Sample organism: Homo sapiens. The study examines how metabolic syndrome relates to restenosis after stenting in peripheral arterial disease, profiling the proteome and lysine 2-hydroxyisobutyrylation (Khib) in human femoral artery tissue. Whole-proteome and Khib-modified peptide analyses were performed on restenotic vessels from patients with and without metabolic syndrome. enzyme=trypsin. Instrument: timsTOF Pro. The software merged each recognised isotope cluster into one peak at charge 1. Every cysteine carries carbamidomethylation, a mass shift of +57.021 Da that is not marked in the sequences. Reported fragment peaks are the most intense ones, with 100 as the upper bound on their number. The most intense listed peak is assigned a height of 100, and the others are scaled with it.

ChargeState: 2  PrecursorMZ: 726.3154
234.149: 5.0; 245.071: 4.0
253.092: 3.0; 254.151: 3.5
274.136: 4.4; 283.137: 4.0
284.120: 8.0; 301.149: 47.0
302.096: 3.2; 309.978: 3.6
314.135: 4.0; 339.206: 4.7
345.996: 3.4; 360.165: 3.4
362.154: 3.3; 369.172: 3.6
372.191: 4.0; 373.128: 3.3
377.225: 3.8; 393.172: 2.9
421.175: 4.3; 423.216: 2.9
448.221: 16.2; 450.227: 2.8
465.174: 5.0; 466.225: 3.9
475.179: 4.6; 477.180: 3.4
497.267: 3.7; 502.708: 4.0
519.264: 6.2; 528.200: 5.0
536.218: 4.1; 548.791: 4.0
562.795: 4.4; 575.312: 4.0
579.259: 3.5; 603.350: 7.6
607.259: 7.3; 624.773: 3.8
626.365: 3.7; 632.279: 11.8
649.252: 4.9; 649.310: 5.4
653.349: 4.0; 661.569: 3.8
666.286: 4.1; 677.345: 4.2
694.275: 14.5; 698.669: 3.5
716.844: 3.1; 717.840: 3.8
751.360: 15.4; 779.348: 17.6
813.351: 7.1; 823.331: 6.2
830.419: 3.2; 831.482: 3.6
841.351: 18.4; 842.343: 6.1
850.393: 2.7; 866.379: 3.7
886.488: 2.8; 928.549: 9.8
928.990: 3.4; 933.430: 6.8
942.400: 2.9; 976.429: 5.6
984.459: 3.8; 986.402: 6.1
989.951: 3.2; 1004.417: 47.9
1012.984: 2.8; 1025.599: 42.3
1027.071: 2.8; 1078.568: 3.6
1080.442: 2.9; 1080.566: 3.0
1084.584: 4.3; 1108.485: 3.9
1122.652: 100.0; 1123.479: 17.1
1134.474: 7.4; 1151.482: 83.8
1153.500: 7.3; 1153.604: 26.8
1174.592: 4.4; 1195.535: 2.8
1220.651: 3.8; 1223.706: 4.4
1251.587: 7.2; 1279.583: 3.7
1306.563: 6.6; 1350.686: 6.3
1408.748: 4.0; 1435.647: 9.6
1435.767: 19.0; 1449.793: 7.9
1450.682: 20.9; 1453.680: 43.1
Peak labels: [(301.149, "y3"), (448.221, "y4"), (373.128, "b4"), (607.259, "b6"), (694.275, "b7"), (841.351, "b8"), (421.175, "b8²⁺"), (1004.417, "b9"), (502.708, "b9²⁺"), (1151.482, "b10"), (624.773, "b11²⁺"), (284.120, "y3-NH3"), (1306.563, "y11-NH3"), (823.331, "b8-H2O"), (986.402, "b9-H2O"), (666.286, "a7"), (813.351, "a8"), (779.348, "int PHSFYF")]
First choice: AGEDPHSFYFPGQ
Reliability: 0.99
Runners-up: -
PTMs: none | Chemical formula: C67H86N16O21 | Matched intensity: 33% | Cleavages seen: 7 of 12 | Protein: Retinoic acid receptor responder protein 2 (RARRES2, Q99969) | Organism: Homo sapiens | Neutral mass: 1450.616 Da | Order not shown by the fragments: A1-D4, P5-H6, G12-Q13